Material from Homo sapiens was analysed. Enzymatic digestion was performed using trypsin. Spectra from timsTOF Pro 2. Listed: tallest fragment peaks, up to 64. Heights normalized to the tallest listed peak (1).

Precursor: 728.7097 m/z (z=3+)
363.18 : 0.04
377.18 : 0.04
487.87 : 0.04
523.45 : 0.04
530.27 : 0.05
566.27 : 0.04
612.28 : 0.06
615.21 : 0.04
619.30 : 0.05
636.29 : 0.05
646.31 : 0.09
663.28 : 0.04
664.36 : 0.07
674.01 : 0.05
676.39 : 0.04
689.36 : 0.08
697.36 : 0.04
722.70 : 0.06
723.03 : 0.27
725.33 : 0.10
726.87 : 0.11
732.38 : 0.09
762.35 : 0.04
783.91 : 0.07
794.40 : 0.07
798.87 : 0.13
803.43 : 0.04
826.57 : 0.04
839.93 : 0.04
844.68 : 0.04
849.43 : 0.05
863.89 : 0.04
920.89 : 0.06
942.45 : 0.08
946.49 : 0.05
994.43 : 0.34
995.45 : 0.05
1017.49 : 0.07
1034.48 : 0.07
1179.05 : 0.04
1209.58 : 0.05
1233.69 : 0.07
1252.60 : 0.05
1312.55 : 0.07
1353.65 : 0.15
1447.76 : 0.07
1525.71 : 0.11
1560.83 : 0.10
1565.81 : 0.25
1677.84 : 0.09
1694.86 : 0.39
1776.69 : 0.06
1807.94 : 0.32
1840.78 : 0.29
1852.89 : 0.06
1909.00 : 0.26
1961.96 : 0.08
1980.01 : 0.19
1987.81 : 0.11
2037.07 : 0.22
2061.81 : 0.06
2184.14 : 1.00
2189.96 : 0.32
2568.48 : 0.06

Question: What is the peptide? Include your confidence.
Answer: FGATLEIVTDKSQEGSQFVK (99%)

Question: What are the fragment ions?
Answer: 377.18 b4; 619.30 b6; 722.70 precursor-H2O³⁺; 723.03 precursor-NH3³⁺; 726.87 y13²⁺; 732.38 b7; 794.40 y7; 946.49 y17-NH3²⁺; 1252.60 y11; 1353.65 y12; 1565.81 y14; 1677.84 y15-NH3; 1694.86 y15; 1807.94 y16; 1909.00 y17; 1980.01 y18; 2037.07 y19

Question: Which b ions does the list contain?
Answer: b4, b6 and b7.